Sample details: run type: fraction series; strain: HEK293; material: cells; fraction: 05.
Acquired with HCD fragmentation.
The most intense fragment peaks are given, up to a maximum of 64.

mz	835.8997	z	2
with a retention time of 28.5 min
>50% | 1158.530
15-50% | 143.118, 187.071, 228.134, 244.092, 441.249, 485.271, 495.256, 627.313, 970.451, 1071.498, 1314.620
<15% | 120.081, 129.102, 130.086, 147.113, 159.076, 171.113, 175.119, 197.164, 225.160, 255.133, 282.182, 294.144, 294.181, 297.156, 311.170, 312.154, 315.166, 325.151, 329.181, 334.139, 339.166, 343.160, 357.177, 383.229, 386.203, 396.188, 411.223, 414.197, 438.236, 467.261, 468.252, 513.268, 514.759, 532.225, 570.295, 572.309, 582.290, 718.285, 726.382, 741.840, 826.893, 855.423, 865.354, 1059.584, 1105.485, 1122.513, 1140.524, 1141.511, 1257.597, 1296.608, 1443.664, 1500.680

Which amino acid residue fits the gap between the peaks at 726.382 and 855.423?
Gap: 129.041 | Match: glutamine (Q) with deamidation | Residue mass: 129.043

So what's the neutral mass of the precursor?
1669.785 Da, i.e. (m/z − 1.00728) × 2.

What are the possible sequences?
GLGEGVSTDQ(+0.98)VGEFFK
Conf.: 99%

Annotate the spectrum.
* 147.113 = y1
* 294.181 = y2
* 441.249 = y3
* 570.295 = y4
* 627.313 = y5
* 726.382 = y6
* 855.423 = y7
* 970.451 = y8
* 1071.498 = y9
* 1158.530 = y10
* 1257.597 = y11
* 1314.620 = y12
* 1443.664 = y13
* 1500.680 = y14
* 171.113 = b2
* 228.134 = b3
* 357.177 = b4
* 414.197 = b5
* 513.268 = b6
* 129.102 = y1-H2O
* 130.086 = y1-NH3
* 1140.524 = y10-H2O
* 1141.511 = y10-NH3
* 1296.608 = y12-H2O
* 741.840 = y14-H2O 2+
* 339.166 = b4-H2O
* 396.188 = b5-H2O
* 495.256 = b6-H2O
* 582.290 = b7-H2O
* 143.118 = a2
* 329.181 = a4
* 386.203 = a5
* 485.271 = a6
* 826.893 = precursor-H2O 2+
* 159.076 = int GE-CO
* 187.071 = int GE
* 244.092 = int GEG
* 334.139 = int GEF
* 343.160 = int GEGV
* 120.081 = Imm-F